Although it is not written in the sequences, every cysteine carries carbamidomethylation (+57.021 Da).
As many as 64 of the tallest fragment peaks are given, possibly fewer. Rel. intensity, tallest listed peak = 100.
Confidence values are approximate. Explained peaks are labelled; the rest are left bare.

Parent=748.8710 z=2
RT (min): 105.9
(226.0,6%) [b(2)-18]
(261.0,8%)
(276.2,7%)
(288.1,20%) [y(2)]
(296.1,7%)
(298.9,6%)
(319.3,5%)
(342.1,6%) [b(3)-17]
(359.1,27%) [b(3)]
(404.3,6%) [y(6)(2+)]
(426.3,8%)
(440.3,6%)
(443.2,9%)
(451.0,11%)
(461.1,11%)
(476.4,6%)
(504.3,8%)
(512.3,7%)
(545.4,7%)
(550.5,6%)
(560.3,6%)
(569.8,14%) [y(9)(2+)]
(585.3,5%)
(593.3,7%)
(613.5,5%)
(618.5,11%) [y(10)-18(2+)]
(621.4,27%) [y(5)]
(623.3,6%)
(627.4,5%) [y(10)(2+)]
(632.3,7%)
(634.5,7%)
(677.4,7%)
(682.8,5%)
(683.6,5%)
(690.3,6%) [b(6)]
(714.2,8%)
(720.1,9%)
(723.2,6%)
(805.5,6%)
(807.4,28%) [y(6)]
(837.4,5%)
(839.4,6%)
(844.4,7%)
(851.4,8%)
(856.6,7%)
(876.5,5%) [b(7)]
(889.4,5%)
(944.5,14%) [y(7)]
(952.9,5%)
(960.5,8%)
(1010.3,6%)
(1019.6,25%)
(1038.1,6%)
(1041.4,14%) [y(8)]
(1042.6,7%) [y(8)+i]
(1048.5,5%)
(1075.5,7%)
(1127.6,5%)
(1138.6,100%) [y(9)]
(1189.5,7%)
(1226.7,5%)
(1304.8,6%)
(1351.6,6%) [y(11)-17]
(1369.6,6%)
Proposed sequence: KDDPPHWFGELR
Est. probability: 0.99
Other contenders: none
Modifications: none; Mass error: +4.4 ppm; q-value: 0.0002; From protein: Hypothetical_protein_conserved (CGC20_38965, A0A3Q8IB96); Protein positions: 54-65; Protein's organism: Leishmania donovani; Residues whose order the peaks leave open: K1-D2, F8-E10, L11-R12

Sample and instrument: The analysed material came from Leishmania donovani. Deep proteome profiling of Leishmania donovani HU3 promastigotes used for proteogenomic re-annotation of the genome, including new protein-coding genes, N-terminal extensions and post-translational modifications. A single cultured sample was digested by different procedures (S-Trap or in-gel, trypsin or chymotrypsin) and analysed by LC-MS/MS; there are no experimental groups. Conditions of this sample: strain: HU3; material: promastigote cells; time: mid-logarithmic growth phase; medium: RPMI with 10% fetal bovine serum and hemin. Proteins were cut into peptides with trypsin. Analysis was carried out on LTQ Orbitrap Velos. Fragment masses are of low resolution, good to about 0.5 m/z.